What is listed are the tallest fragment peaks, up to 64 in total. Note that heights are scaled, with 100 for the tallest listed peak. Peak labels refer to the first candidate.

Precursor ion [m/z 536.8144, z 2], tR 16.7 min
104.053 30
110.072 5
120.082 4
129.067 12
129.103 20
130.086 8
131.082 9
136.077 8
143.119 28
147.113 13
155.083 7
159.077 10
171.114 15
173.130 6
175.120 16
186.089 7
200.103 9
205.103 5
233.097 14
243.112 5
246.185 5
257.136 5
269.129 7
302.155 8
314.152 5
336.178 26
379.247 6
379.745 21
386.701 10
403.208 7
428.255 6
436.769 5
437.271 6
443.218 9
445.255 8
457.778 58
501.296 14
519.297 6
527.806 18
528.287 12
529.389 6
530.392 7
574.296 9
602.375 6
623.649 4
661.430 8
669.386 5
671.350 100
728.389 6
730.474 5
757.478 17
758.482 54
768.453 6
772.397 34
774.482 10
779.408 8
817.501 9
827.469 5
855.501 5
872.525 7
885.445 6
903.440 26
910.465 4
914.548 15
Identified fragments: {"147.113": "y1", "246.185": "y2", "602.375": "y5", "730.474": "y6", "817.501": "y7", "914.548": "y8", "457.778": "y8^2", "501.296": "y9^2", "159.077": "b2", "528.287": "b6", "129.103": "y1-H2O", "130.086": "y1-NH3", "131.082": "a2", "527.806": "p-H2O^2"}
Top hit: ASPSKGWLVK, 99%
Monoisotopic mass: 1071.6077 Da; Cleavages seen: 8 of 9; Observed mass: 1071.614 Da

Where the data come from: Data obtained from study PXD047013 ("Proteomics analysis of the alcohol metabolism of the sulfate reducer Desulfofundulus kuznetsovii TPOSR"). Sample source (organism): Desulfofundulus sp. TPOSR. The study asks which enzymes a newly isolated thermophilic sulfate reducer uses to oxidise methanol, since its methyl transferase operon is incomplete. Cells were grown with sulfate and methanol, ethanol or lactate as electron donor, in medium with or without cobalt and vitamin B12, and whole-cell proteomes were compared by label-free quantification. Experimental condition: strain: TPOSR (DSM 110707); genome: GCF_011393055.1; material: cells; treatment: lactate (20 mM) as electron donor; time: mid-exponential phase. The digest was prepared with trypsin. Peptides were fragmented with HCD and the spectra were recorded on Orbitrap Exploris 480.